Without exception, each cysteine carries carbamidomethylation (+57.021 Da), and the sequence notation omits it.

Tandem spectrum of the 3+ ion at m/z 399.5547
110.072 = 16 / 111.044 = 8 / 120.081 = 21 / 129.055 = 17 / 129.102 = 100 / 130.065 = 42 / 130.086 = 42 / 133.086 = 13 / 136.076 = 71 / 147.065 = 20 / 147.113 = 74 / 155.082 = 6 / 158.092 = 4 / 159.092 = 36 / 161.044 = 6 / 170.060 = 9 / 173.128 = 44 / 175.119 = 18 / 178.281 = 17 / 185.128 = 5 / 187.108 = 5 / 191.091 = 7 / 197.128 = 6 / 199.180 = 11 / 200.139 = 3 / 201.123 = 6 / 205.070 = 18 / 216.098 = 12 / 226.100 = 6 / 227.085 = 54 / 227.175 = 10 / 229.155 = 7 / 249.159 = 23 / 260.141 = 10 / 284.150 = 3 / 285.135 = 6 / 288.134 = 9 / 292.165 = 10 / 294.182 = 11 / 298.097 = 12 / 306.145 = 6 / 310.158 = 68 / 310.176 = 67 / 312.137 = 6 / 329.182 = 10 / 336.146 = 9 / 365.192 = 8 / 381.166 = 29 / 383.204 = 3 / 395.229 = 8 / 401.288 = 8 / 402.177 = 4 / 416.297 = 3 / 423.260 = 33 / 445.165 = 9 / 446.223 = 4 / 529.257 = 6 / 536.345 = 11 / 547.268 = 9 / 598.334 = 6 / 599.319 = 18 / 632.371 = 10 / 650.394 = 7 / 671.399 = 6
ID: MKWTNLLYK
Chance of being right: 99%
Monoisotopic mass: 1195.6424 Da
Precursor error: -0.1 ppm
Matched intensity: 43%
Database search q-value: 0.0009
Protein match: Surfeit locus protein 6 (Surf6, P70279)
Precursor neutral mass: 1195.642 Da
Residues whose order the peaks leave open: M1-K2
Interpreted peaks:
| m/z | ion |
|---|---|
| 129.102 | y1-H2O |
| 130.086 | y1-NH3 |
| 136.076 | imm(Y) |
| 147.113 | y1 |
| 159.092 | imm(W) |
| 260.141 | b2 |
| 292.165 | y2-H2O |
| 310.176 | y2 |
| 329.182 | internal TNL |
| 402.177 | internal WTN |
| 423.260 | y3 |
| 446.223 | b3 |
| 529.257 | b4-H2O |
| 536.345 | y4 |
| 547.268 | b4 |
| 650.394 | y5 |

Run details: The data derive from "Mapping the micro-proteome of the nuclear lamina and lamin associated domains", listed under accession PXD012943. Sample origin: Mus musculus. Proteolysis was carried out with trypsin. The mass spectrometer used was LTQ Orbitrap, with HCD as the fragmentation method.